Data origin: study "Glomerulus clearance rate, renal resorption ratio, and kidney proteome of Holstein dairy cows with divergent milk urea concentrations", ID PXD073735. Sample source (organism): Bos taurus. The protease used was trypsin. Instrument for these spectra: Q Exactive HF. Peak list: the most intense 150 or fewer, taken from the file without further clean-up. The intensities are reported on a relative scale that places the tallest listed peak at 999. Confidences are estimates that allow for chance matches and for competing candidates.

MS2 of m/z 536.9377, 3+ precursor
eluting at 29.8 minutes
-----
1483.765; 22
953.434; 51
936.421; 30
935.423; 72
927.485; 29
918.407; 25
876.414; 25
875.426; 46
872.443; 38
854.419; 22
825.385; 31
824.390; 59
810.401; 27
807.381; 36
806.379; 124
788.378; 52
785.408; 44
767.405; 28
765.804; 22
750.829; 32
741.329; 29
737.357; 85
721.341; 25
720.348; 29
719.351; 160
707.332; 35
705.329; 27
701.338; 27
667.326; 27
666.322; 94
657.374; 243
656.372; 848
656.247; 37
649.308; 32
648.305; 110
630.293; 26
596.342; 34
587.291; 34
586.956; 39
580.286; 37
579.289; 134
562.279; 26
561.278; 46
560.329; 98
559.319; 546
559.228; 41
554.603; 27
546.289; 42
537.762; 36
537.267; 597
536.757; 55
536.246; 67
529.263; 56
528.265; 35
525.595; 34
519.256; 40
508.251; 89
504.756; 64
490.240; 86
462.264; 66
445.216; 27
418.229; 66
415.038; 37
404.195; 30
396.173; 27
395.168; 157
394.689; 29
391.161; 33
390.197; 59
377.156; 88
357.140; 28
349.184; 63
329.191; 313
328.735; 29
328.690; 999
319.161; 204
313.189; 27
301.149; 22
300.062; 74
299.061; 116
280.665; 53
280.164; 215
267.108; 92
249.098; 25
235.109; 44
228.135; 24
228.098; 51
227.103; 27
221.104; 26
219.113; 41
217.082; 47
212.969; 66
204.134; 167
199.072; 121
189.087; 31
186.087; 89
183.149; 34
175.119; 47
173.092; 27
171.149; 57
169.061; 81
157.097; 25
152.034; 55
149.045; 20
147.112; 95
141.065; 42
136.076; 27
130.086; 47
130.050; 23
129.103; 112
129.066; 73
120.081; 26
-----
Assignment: EHQLASASEPPLSSR (prob. 99%)
Chemical formula: C67H109N21O25; Error: +0.6 ppm; Intensity explained: 58%; Bonds covered: 12 of 14; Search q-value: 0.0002; Precursor neutral mass: 1607.791 Da
Annotation:
  175.119 y1
  189.087 internal SE-CO
  199.072 internal SE-H2O
  217.082 internal SE
  227.103 internal EP
  249.098 b2-H2O
  267.108 b2
  280.164 y5^2+
  280.665 y5^2+ isotope
  313.189 internal QLA
  328.690 y6^2+
  329.191 y6^2+ isotope
  349.184 y3
  377.156 b3-H2O
  395.168 b3
  396.173 b3 isotope
  462.264 y4
  490.240 b4-H2O
  508.251 b4
  559.319 y5
  561.278 b5-H2O
  562.279 b5-H2O isotope
  579.289 b5
  648.305 b6-H2O
  649.308 b6-H2O isotope
  656.372 y6
  657.374 y6 isotope
  666.322 b6
  667.326 b6 isotope
  719.351 b7-H2O
  720.348 b7-H2O isotope
  737.357 b7
  767.405 y7-H2O
  785.408 y7
  806.379 b8-H2O
  807.381 b8-H2O isotope
  824.390 b8
  872.443 y8
  935.423 b9-H2O
  936.421 b9-H2O isotope
  953.434 b9